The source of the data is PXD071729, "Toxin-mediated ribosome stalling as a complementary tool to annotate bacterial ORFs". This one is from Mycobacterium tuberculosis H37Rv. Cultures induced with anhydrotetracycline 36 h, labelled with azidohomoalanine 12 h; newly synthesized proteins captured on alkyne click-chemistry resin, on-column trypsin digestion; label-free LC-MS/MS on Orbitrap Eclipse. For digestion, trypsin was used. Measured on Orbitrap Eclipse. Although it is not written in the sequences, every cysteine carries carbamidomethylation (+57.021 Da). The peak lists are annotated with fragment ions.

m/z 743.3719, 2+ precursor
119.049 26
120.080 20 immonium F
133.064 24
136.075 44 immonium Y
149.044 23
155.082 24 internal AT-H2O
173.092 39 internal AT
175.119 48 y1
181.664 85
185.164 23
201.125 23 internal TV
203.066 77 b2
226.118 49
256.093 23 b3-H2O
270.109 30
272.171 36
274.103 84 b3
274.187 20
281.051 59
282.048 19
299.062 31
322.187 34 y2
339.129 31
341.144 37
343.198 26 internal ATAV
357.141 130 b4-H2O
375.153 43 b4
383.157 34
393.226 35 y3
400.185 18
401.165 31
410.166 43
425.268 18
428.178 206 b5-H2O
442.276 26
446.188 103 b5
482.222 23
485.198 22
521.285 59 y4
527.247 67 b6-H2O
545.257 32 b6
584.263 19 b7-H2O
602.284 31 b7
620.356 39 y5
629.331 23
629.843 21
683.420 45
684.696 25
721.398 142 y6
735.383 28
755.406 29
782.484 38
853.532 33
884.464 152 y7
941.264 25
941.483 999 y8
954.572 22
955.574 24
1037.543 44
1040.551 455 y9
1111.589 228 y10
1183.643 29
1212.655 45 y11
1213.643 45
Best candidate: SDATAVGYTVQAFR
Confidence: 0.99
PTMs: none; Theoretical neutral mass: 1484.7260 Da; Precursor error: +2.2 ppm; Share of listed intensity explained: 74%; Backbone bonds with an ion: 12 of 13; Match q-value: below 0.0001; Protein's organism: Mycobacterium tuberculosis; Measured neutral mass: 1484.729 Da